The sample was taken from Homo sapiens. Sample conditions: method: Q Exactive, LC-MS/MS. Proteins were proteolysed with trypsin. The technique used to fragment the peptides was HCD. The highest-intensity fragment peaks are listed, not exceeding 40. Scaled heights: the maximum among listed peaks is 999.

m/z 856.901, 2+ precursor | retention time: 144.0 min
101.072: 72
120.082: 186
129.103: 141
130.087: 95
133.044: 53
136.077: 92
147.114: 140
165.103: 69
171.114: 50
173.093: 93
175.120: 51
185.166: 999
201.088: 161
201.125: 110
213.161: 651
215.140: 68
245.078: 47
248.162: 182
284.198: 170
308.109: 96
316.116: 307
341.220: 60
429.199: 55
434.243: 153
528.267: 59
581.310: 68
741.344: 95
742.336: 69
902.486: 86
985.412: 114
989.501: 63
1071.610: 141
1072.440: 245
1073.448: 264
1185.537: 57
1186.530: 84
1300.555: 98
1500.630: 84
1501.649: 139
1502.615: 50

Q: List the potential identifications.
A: {"LVAEDLSQ[+0.9840]DC[+57.0215]FWTK": "99%"}

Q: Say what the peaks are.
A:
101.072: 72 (?)
120.082: 186 (imm F)
129.103: 141 (y1-H2O)
130.087: 95 (y1-NH3)
133.044: 53 (imm C(cam))
136.077: 92 (?)
147.114: 140 (y1)
165.103: 69 (?)
171.114: 50 (int(VA))
173.093: 93 (int(AE-CO))
175.120: 51 (?)
185.166: 999 (a2)
201.088: 161 (int(AE))
201.125: 110 (int(LS))
213.161: 651 (b2)
215.140: 68 (?)
245.078: 47 (int(ED))
248.162: 182 (y2)
284.198: 170 (b3)
308.109: 96 (int(C[+57.0215]F))
316.116: 307 (int(AED))
341.220: 60 (?)
429.199: 55 (int(AEDL))
434.243: 153 (y3)
528.267: 59 (b5)
581.310: 68 (y4)
741.344: 95 (y5)
742.336: 69 (?)
902.486: 86 (?)
985.412: 114 (y7)
989.501: 63 (?)
1071.610: 141 (?)
1072.440: 245 (y8)
1073.448: 264 (y8 iso1)
1185.537: 57 (y9)
1186.530: 84 (?)
1300.555: 98 (y10)
1500.630: 84 (y12)
1501.649: 139 (?)
1502.615: 50 (?)

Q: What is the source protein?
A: Protein diaphanous homolog 1 (DIAPH1, O60610), residues 787 to 800.